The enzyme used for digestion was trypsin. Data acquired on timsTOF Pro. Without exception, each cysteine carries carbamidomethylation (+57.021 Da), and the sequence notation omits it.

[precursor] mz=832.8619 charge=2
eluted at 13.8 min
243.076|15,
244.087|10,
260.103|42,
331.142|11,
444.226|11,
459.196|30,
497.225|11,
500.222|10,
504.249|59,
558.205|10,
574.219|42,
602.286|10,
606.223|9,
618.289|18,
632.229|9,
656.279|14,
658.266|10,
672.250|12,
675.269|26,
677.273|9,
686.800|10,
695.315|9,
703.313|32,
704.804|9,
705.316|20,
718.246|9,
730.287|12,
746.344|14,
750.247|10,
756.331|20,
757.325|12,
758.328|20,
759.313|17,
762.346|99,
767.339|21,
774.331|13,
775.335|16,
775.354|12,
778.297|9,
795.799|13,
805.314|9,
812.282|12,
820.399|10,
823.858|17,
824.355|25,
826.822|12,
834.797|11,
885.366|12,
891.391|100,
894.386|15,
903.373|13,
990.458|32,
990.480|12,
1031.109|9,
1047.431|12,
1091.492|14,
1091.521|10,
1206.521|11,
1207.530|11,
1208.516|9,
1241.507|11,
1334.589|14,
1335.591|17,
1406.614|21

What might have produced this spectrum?
MQAQDTVEGSNPTMR
Certainty: very high, 99%

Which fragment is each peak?
mz,ion
243.076,b(2)-NH3
260.103,b(2)
331.142,b(3)
459.196,b(4)
504.249,y(4)
574.219,b(5)
618.289,y(5)
675.269,b(6)
703.313,y(13)^2
705.316,y(6)
746.344,a(7)
756.331,b(7)-H2O
757.325,b(7)-NH3
758.328,y(14)-H2O^2
762.346,y(7)
767.339,y(14)^2
774.331,b(7)
823.858,parent-H2O^2
824.355,parent-NH3^2
885.366,b(8)-H2O
891.391,y(8)
903.373,b(8)
990.458,y(9)
1047.431,b(10)
1091.521,y(10)
1206.521,y(11)
1207.530,y(11) 13C
1241.507,b(12)-NH3
1334.589,y(12)
1335.591,y(12) 13C

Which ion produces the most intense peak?
Peak m/z 891.391 -> y(8): the last 8 residues (EGSNPTMR), charge 1+.

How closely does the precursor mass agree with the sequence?
The calculated m/z comes out at 832.8720, for an error of -12.1 ppm.